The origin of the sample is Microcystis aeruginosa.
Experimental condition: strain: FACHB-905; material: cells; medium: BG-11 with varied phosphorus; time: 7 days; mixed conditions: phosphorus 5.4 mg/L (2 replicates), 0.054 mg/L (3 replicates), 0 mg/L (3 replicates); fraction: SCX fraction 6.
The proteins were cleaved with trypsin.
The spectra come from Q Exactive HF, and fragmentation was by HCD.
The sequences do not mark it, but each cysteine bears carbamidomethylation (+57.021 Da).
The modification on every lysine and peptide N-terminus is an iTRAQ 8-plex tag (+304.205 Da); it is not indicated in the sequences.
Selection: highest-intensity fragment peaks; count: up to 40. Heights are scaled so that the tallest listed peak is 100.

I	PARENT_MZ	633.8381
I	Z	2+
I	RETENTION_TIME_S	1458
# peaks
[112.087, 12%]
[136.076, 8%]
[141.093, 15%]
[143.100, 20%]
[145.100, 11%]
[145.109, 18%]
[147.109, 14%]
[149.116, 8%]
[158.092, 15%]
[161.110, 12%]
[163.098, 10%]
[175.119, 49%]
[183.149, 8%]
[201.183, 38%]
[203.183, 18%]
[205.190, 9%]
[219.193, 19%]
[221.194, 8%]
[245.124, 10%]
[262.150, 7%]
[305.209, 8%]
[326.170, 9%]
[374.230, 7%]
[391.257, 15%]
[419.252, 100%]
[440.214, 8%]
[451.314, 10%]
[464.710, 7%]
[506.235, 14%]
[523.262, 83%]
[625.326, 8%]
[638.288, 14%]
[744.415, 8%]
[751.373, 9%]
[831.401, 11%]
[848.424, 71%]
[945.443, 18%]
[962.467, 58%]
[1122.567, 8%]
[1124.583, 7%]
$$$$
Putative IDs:
1) NPLDNFSR: 99%
Modified residues: only the fixed ones | Molecular formula: C48[13C]7H87N16[15N]O17 | Intensity explained: 57% | Backbone bonds with an ion: 6 of 7 | Protein match: Uncharacterized protein (MAE_36470, B0JNN9) | Protein positions: 171-178 | Measured neutral mass: 1265.662 Da | Stretches of unproven order: N5-F6
Labelled peaks: b1 419.252 | y4 523.262 | y7 848.424 | y1 175.119 | y1-17 158.092 | a1 391.257 | y5 638.288 | y4-17 506.235 | imm R-17 112.087 | y7-17 831.401 | y2-17 245.124 | y6 751.373 | internal PLD 326.170 | p-17(2+) 625.326 | b4 744.415 | internal PLDN 440.214 | y2 262.150